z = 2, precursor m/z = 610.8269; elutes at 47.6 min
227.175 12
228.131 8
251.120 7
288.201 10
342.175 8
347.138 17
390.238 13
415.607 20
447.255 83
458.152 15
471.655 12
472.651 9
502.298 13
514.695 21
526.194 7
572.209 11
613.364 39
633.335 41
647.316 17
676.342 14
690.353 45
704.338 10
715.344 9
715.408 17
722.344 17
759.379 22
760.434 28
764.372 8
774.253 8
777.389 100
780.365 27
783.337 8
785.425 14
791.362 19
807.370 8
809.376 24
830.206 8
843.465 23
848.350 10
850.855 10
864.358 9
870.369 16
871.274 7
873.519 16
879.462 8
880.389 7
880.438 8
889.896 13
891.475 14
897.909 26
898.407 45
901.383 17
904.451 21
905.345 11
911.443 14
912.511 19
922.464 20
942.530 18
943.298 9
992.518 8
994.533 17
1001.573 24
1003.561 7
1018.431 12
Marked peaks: 843.47 y7 | 942.53 y8 | 715.41 y6 | 502.30 y4 | 288.20 y2 | 251.12 a2
Sequences that fit:
#1 FMVQNVVDLR (0.90)
Theoretical neutral mass: 1219.6383 Da; Precursor error: +0.8 ppm; Explained intensity: 8%; Bond coverage: 5 of 9; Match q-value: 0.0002; Precursor neutral mass: 1219.639 Da; Stretches of unproven order: F1-M2, N5-V6, V7-D8, L9-R10

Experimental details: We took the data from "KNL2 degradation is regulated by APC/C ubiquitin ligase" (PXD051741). In terms of species, the sample is from Arabidopsis thaliana. The sample: extract: IgG bead affinity purification, in-gel tryptic digest. Proteins were cut into peptides with trypsin. Instrument | maXis.